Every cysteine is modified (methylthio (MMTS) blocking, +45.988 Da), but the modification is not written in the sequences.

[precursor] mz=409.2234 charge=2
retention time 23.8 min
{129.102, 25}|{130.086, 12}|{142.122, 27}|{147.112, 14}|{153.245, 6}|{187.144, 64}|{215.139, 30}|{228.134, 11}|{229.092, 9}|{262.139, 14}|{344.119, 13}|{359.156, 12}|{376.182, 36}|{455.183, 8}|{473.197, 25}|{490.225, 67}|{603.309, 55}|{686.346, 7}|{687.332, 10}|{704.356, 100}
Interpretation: ITINNDK
Est. probability: 0.99
Runners-up: none in contention
Calculated monoisotopic mass: 816.4341 Da
Cleavages seen: 6 of 6
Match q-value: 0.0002
Precursor neutral mass: 816.432 Da
Residues the ladder does not order: none
Marked peaks:
{129.102, 25} (y1-H2O+)|{130.086, 12} (y1-NH3+)|{142.122, 27} (n/a)|{147.112, 14} (y1+)|{153.245, 6} (n/a)|{187.144, 64} (a2+)|{215.139, 30} (b2+)|{228.134, 11} (internal-IN)|{229.092, 9} (internal-NN)|{262.139, 14} (y2+)|{344.119, 13} (internal-NND)|{359.156, 12} (y3-NH3+)|{376.182, 36} (y3+)|{455.183, 8} (n/a)|{473.197, 25} (y4-NH3+)|{490.225, 67} (y4+)|{603.309, 55} (y5+)|{686.346, 7} (y6-H2O+)|{687.332, 10} (y6-NH3+)|{704.356, 100} (y6+)

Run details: Sampled organism(s): Marchantia polymorpha. Protease used: trypsin. Fragmentation by HCD; spectra measured on Orbitrap Exploris 480.